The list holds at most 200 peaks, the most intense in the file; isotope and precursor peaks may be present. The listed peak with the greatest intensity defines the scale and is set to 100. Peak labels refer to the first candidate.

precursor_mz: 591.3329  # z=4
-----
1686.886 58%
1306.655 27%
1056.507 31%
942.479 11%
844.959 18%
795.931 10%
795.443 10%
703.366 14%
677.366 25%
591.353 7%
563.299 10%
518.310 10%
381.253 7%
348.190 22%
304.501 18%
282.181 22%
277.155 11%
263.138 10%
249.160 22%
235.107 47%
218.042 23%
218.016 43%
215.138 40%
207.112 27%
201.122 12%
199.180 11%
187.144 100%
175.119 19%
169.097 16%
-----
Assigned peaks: 175.119 y1 +R | 677.366 y5 | 942.479 y7 +HQ | 1056.507 y8 +N | 1306.655 y10 +HI | 703.366 y11^2 +V | 795.443 y13^2 +AI | 1686.886 y14 +P | 215.138 b2 +TL | 187.144 a2 | 169.097 int. PA | 207.112 int. AY-28 | 235.107 int. AY | 249.160 int. YL-28 | 277.155 int. YL | 282.181 int. LPA | 348.190 int. LAY | 518.310 int. PAIVH
Candidates:
  TLAYLLPAIVHINHQPYLER with an M+1 precursor (confidence 90%)
Chemical formula: C111H173N29O28 | Calculated mass: 2360.3005 Da | Share of listed intensity explained: 75% | Observed mass: 2361.302 Da (M+1 peak)

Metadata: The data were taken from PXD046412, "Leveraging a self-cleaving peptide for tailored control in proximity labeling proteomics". The sample is from Homo sapiens. Proteins were proteolysed with trypsin. For these measurements the instrument was Q Exactive HF. Fragments with a clear isotope pattern were recalculated as singly charged ions.